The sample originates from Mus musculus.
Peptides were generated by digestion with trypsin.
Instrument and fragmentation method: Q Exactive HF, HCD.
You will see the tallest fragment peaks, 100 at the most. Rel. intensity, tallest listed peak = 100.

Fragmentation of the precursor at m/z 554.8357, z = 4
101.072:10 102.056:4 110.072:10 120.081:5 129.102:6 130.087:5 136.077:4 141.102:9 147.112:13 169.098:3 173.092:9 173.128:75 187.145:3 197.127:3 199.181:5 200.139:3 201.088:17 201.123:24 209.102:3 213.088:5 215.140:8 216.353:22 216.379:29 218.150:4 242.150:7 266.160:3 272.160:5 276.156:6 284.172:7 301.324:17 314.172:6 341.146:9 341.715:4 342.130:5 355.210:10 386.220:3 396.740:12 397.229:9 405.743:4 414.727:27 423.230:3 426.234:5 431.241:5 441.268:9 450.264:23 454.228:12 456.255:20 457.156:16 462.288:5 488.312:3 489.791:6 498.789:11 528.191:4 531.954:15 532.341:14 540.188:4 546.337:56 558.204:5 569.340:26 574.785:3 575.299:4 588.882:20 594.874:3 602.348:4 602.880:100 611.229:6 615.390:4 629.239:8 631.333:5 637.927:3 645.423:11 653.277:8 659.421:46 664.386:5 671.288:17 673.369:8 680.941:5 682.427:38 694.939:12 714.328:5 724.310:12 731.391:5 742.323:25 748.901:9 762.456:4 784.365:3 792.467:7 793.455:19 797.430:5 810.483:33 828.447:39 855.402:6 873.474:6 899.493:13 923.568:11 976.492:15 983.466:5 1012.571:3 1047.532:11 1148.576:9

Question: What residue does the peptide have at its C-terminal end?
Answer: The residue is lysine (K).

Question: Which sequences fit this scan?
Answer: RELRNLVPLLLAPENLVEK 99%

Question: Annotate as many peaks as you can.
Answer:
b10++	602.880
b9++	546.337
b11++	659.421
y7	828.447
y7++	414.727
y1	147.112
y8	899.493
int. PENL	454.228
b12++	694.939
int. PEN	341.146
b7++	441.268
y1-H2O	129.102
b8++	489.791
y2	276.156
y1-NH3	130.087
y6	731.391
y5	602.348
imm E	102.056
y9	1012.571
y4	488.312
Likely interfering peptide: APDEDTLIQLLTHAK [z=3] - b2 169.098, y2 218.150, y3 355.210, y4 456.255, b5 528.191, y5 569.340, b6 629.239, y6 682.427, b7 742.323, y7 810.483, y8 923.568, b9 983.466